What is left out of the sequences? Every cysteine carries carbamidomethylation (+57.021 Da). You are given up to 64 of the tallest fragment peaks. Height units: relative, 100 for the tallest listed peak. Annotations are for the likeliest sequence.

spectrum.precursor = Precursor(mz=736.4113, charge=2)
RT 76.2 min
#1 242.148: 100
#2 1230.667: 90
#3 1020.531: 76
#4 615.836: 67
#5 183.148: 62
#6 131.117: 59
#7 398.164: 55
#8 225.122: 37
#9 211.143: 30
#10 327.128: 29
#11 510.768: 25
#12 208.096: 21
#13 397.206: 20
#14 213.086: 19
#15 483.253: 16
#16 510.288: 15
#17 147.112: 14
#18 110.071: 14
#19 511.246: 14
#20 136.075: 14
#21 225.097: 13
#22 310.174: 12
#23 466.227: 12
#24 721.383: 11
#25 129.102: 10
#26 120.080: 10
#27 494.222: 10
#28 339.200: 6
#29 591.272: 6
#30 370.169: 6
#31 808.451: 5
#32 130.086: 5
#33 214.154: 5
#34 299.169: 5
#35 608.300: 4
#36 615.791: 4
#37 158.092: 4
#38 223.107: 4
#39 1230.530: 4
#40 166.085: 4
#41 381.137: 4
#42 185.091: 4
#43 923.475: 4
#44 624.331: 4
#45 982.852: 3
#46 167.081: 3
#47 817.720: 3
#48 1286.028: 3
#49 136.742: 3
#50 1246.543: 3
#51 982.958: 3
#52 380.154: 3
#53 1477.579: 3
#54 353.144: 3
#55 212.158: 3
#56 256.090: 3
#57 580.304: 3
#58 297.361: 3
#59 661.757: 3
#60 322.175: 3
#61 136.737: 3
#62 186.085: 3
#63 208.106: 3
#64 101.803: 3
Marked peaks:
y1 +K: 147.112
y2 +Y: 310.174
y3 +S: 397.206
y4 +I: 510.288
y7 +NAI: 808.451
y8 +D: 923.475
y9 +P: 1020.531
y9^2+: 510.768
y11 +PL: 1230.667
y11^2+: 615.836
b2 +IQ: 242.148
b3 +P: 339.200
y1-H2O: 129.102
y1-NH3: 130.086
b2-NH3: 225.122
b3-NH3: 322.175
a2: 214.154
int NA-CO: 158.092
int PL-CO: 183.148
int PD-CO: 185.091
int NA: 186.085
int PL: 211.143
int PD: 213.086
int NAI: 299.169
int PDN: 327.128
int PDNA: 398.164
int PDNAI: 511.246
int PLPDNA: 608.300
int PDNAII: 624.331
imm Y: 136.075
Candidate: IQPLPDNAIISYK (confidence 0.99)
Modified residues: none
Elemental formula: C68H110N16O20
Mass error: -0.1 ppm
Matched intensity: 75%
Bonds covered: 9 of 12
Measured neutral mass: 1470.808 Da

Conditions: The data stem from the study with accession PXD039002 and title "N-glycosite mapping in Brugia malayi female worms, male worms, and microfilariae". The sample material stems from Brugia malayi. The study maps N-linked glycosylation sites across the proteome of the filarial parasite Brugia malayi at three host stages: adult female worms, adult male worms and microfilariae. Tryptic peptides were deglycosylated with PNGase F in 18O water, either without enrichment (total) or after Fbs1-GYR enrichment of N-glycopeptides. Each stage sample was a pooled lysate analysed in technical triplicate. Sample conditions: material: whole worms; time: adult female; treatment: PNGase F deglycosylation in 18O water; extract: total tryptic peptides (no enrichment). The proteins underwent trypsin digestion. The spectra come from Q Exactive, and fragmentation was by HCD.